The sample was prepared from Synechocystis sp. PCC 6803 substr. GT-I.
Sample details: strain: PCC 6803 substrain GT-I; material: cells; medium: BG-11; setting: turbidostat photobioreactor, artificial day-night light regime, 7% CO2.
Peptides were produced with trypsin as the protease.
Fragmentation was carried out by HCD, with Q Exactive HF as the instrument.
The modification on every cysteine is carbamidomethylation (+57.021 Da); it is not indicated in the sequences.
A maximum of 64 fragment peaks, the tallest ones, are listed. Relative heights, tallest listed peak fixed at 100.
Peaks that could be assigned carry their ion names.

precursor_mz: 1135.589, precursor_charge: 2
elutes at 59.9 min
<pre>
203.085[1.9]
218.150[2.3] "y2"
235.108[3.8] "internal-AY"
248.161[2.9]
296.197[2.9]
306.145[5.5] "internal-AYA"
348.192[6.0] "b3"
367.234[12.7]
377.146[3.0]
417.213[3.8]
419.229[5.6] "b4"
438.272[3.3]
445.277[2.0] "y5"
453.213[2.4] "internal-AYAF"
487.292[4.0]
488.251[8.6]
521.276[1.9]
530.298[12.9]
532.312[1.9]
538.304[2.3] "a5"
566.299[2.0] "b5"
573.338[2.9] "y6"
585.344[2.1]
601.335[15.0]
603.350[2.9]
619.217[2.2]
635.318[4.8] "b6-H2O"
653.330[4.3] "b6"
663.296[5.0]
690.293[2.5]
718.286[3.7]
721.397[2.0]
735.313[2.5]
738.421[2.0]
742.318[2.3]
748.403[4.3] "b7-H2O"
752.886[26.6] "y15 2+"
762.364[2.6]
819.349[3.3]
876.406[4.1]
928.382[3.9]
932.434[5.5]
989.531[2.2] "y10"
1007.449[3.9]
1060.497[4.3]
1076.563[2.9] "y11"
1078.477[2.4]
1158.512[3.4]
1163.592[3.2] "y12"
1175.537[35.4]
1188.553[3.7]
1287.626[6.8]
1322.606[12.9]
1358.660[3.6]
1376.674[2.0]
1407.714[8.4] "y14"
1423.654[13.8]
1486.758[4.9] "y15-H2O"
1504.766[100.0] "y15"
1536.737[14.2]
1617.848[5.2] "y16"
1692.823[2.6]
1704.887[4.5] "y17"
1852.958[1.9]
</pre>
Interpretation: LAYAFSLPPFSSSSEIQGAVAK
Match confidence: 0.99
PTMs: none; Chemical formula: C105H160N24O32; Calculated monoisotopic mass: 2269.1630 Da; Cleavages seen: 12 of 21; From protein: Putative amidase (sll0828, Q55424); Residues: 303-324; Protein's organism: Synechocystis sp.; Measured neutral mass: 2269.163 Da